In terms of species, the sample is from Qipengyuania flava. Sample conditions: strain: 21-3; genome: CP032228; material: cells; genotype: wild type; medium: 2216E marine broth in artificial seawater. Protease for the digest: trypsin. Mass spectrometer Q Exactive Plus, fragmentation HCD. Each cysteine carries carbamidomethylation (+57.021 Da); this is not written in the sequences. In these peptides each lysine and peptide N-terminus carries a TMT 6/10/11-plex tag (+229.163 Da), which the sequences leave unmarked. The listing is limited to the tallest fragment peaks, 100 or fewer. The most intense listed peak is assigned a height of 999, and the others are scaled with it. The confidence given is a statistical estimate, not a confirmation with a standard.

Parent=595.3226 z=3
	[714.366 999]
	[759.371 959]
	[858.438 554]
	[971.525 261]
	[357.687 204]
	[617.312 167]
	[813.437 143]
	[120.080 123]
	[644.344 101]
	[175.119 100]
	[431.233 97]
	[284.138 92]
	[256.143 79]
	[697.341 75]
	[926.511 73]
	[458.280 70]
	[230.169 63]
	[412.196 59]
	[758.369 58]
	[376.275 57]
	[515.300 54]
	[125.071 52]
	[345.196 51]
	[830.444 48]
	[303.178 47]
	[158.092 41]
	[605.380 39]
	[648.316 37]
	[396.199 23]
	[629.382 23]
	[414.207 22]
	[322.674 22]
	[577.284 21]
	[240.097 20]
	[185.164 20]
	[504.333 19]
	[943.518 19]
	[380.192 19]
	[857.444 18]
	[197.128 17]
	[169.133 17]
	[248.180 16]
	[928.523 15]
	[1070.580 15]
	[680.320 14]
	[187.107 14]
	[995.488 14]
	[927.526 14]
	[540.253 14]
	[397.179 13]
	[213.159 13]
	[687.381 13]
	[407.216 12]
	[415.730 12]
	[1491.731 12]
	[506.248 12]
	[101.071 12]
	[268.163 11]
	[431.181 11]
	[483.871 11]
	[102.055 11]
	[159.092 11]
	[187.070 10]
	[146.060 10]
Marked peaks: 175.12 [y1 +R], 303.18 [y2 +Q], 431.23 [y3 +Q], 617.31 [y4 +W], 714.37 [y5 +P], 357.69 [y5++], 813.44 [y6 +V], 407.22 [y6++], 926.51 [y7 +L], 345.20 [b1 +D], 458.28 [b2 +L], 515.30 [b3 +G], 644.34 [b4 +E], 759.37 [b5 +D], 858.44 [b6 +V], 971.53 [b7 +L], 1070.58 [b8 +V], 158.09 [y1-NH3], 414.21 [y3-NH3], 697.34 [y5-NH3], 830.44 [a6], 169.13 [int(VP-CO)], 185.16 [int(VL-CO)], 187.07 [int(GE)], 197.13 [int(VP)], 213.16 [int(VL)], 256.14 [int(PW-CO)], 284.14 [int(PW)], 412.20 [int(PWQ)], 540.25 [int(PWQQ)], 101.07 [imm Q], 102.06 [imm E], 159.09 [imm W], 230.17 [tag ion]
First choice: DLGEDVLVPWQQR (prob. 0.99)
Molecular formula: C77[13C]4H127N20[15N]O24; Precursor error: -0.4 ppm; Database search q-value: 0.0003; Observed mass: 1782.946 Da; Stretches of unproven order: none